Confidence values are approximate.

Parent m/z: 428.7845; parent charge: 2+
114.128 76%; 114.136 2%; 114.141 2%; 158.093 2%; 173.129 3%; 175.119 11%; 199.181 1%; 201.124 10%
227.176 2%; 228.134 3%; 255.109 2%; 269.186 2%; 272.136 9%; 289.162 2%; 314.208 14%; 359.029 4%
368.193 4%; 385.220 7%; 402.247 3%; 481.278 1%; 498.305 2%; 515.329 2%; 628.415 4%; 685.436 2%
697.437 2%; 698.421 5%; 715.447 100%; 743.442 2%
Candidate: (me2)-LSLILNR
Match confidence: 0.90
Also possible: n/a
PTMs: dimethylation on the N-terminus | Calculated mass: 855.5542 Da | Precursor error: +0.3 ppm | Explained intensity: 93% | Bonds covered: 6 of 6 | Precursor neutral mass: 855.554 Da | Order not shown by the fragments: none
What each peak is:
y1	175.119
y2	289.162
y3	402.247
y4	515.329
y5	628.415
y6	715.447
y1-17	158.093
y2-17	272.136
y3-17	385.220
y4-17	498.305
y6-18	697.437
y6-17	698.421
a1	114.128
int(SL-28)	173.129
int(LI-28)	199.181
int(SL)	201.124
int(LI)	227.176
int(LN)	228.134
int(SLI)	314.208

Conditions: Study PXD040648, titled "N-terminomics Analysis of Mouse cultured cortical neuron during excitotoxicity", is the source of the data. The sample was taken from Mus musculus. The study asks which neuronal proteins are proteolytically processed during glutamate-induced excitotoxicity, using N-terminomics (TAILS) on cultured mouse cortical neurons. Untreated neurons and neurons treated with 100 µM glutamate, with or without 20 µM calpeptin, for 30 or 240 min were differentially dimethyl-labelled and combined 1:1, in three biological replicates. These runs appear to be fractions of a calpeptin plus glutamate, 240 min, replicate 3 mix. RIPA lysates, acetone precipitation, reduction/alkylation, light/heavy formaldehyde dimethylation, 1:1 mixing, trypsin digestion, polyglycerol-aldehyde negative selection of N-terminal peptides (TAILS), SDB-RPS desalting, fractionation, LC-MS/MS on LTQ-Orbitrap. The proteins underwent trypsin digestion. The mass spectrometer used was LTQ Orbitrap, with HCD as the fragmentation method.